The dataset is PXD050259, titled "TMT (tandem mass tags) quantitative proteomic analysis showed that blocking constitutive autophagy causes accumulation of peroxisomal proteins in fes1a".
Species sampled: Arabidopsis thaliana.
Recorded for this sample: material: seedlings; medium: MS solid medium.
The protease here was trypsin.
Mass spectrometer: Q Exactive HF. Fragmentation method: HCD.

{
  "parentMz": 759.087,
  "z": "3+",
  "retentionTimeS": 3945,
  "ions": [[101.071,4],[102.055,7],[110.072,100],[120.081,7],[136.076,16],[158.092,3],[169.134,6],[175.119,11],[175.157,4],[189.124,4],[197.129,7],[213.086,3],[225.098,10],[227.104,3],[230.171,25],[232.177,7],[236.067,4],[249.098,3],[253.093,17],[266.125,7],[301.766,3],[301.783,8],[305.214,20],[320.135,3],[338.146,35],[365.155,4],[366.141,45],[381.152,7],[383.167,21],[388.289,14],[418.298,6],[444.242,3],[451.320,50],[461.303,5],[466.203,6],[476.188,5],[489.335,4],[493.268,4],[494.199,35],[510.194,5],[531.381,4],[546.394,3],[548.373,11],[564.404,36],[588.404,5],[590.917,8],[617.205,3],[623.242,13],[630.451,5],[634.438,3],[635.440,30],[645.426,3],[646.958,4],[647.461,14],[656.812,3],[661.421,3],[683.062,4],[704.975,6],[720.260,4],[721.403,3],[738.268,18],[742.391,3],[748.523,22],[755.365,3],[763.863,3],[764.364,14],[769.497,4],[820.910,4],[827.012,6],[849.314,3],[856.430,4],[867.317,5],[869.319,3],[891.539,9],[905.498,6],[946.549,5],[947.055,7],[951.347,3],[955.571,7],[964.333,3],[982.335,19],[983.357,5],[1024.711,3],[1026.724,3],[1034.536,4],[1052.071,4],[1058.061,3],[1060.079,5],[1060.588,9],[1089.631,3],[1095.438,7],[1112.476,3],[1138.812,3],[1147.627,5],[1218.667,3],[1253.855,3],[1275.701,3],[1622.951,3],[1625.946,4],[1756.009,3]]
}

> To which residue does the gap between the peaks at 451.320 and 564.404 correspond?
A difference of 113.084 is observed; it matches leucine or isoleucine (L/I), residue mass 113.084.

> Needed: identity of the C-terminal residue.
Lysine, written K.

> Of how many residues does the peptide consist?
Its length is 14 residues.

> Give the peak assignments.
451.320: y1+
564.404: y2+
635.440: y3+
748.523: y4+
590.917: y5++
647.461: y6++
704.975: y7++
769.497: y8++
827.012: y9++
891.539: y10++
955.571: y11++
683.062: y12+++
721.403: y13+++
366.141: b3+
494.199: b4+
623.242: b5+
738.268: b6+
867.317: b7+
982.335: b8+
1095.438: b9+
764.364: b10++
820.910: b11++
856.430: b12++
546.394: y2-H2O+
946.549: y11-H2O++
947.055: y11-NH3++
476.188: b4-H2O+
720.260: b6-H2O+
849.314: b7-H2O+
964.333: b8-H2O+
755.365: b10-H2O++
338.146: a3+
466.203: a4+
225.098: int(DH-CO)
253.093: int(DH)
266.125: int(HQ)
381.152: int(DHQ)
510.194: int(DHQE)
661.421: int(DLK[TMTpro])
101.071: immonium Q
102.055: immonium E
110.072: immonium H
305.214: intact tag

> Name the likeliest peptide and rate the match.
[Acetyl]-ADHQEDEDLK[TMTpro]LALK[TMTpro], 99%